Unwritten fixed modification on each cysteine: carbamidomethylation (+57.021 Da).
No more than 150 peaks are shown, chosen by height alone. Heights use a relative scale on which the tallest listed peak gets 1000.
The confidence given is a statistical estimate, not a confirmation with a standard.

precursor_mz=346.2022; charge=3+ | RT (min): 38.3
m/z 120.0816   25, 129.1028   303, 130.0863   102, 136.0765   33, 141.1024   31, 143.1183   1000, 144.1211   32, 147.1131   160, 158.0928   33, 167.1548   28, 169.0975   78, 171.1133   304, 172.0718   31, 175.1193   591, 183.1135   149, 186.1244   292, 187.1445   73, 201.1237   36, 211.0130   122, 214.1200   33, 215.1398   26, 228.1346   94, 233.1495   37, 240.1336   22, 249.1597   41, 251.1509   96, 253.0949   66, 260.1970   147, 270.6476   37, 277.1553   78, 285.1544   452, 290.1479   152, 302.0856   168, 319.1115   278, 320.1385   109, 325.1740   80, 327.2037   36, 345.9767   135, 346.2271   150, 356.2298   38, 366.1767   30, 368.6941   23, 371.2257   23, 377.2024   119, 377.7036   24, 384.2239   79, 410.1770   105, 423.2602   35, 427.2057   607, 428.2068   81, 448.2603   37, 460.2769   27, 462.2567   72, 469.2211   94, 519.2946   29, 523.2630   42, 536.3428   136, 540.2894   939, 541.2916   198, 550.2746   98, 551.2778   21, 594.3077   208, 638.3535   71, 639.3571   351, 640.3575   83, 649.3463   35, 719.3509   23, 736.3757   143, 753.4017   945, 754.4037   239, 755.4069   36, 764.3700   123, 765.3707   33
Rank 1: IGINVLHDR [near certain]
Mods: none | Monoisotopic mass: 1035.5825 Da | Share of listed intensity explained: 68% | Bonds covered: 8 of 8 | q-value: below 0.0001 | Protein match: Iron-sulfur cluster-binding protein (BruAb1_0385, Q57F01) | Position in protein: 398-406 | Taxon: Brucella abortus | Neutral mass: 1035.585 Da
Peak identities: 143.1183 a2; 144.1211 a2 isotope; 158.0928 y1-NH3; 171.1133 b2; 175.1193 y1; 186.1244 NV-CO internal; 214.1200 NV internal; 228.1346 IN internal; 251.1509 LH internal; 253.0949 HD internal; 270.6476 y4++; 285.1544 GIN internal; 290.1479 y2; 327.2037 INV internal; 366.1767 LHD internal; 368.6941 y6-NH3++; 377.2024 y6++; 377.7036 y6++ isotope; 384.2239 GINV internal; 410.1770 y3-NH3; 427.2057 y3; 428.2068 y3 isotope; 462.2567 y8++; 523.2630 y4-NH3; 540.2894 y4; 541.2916 y4 isotope; 639.3571 y5; 640.3575 y5 isotope; 736.3757 y6-NH3; 753.4017 y6; 754.4037 y6 isotope; 755.4069 y6 2nd isotope

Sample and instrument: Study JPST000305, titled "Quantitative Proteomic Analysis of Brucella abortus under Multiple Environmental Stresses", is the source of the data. Organism of origin: Brucella abortus. The sample: strain: 104-M; material: cells. Cleavage enzyme: trypsin. The instrument in this experiment was Q Exactive.